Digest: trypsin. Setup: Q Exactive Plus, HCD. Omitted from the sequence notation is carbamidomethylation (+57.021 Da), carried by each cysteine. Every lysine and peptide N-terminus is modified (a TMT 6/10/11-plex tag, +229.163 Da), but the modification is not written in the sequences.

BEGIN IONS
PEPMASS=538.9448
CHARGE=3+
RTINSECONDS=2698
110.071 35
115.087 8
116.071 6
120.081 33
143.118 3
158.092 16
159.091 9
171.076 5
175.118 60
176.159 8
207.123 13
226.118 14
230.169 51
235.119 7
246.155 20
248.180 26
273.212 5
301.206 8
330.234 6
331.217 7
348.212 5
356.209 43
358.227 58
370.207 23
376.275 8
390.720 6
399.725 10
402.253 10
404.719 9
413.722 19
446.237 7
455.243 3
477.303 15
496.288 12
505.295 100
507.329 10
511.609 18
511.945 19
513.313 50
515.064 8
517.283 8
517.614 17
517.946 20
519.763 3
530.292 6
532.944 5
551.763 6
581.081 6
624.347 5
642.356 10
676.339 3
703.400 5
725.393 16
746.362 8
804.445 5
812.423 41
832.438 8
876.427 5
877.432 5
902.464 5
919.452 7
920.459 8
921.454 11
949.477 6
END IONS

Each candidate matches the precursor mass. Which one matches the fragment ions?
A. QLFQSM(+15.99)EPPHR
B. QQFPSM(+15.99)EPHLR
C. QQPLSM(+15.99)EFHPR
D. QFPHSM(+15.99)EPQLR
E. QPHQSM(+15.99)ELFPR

Candidate D. b and y ions that find a matching peak: 2 for A, 2 for B, 2 for C, 9 for D and 2 for E.

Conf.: 0.99
Matched peaks:
m/z 505.295: b(2)
m/z 175.118: y(1)
m/z 358.227: b(1)
m/z 230.169: intact tag
m/z 513.313: y(4)
m/z 812.423: y(7)-CH4SO
m/z 110.071: H immonium
m/z 120.081: F immonium
m/z 370.207: b(4) 2+
m/z 517.946: p-CH4SO 3+ 13C
m/z 413.722: b(5) 2+
m/z 517.614: p-CH4SO 3+
m/z 158.092: y(1)-NH3
m/z 725.393: y(6)-CH4SO
m/z 477.303: a(2)
m/z 226.118: internal PQ
m/z 207.123: internal PH-CO
m/z 496.288: y(4)-NH3
m/z 642.356: y(5)
m/z 404.719: b(5)-H2O 2+
m/z 235.119: internal PH
m/z 330.234: a(1)
m/z 949.477: y(8)-CH4SO
m/z 551.763: b(7) 2+
m/z 624.347: y(5)-H2O
m/z 532.944: p-H2O 3+
m/z 877.432: y(7) 13C
m/z 876.427: y(7)